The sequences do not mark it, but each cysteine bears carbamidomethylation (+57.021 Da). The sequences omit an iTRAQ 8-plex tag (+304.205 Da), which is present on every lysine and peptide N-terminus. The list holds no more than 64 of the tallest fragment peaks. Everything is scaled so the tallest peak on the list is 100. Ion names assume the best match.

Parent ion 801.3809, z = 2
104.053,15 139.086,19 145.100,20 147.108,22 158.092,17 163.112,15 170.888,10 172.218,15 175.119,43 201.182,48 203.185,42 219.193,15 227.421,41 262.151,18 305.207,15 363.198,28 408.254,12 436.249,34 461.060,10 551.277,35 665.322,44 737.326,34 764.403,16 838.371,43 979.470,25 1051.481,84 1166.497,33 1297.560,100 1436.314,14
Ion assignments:
104.05  Imm-M
158.09  y1-NH3
175.12  y1
262.15  y2
363.20  y3
408.25  a1
436.25  b1
551.28  b2
665.32  b3
737.33  y7
764.40  b4
838.37  y8
979.47  b7
1051.48  y10
1166.50  y11
Suggested sequence: MDNVTGGMETSR
Probability correct: 99%
Theoretical neutral mass: 1600.7492 Da; Intensity explained: 56%; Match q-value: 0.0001; Observed mass: 1600.747 Da; Order not shown by the fragments: M8-E9

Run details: The sample was obtained from Capra hircus. Recorded for this sample: strain: Anhui white goat; material: ovary; itraq mix: prepubertal and pubertal ovaries. The digestion used trypsin. MS used: Q Exactive HF.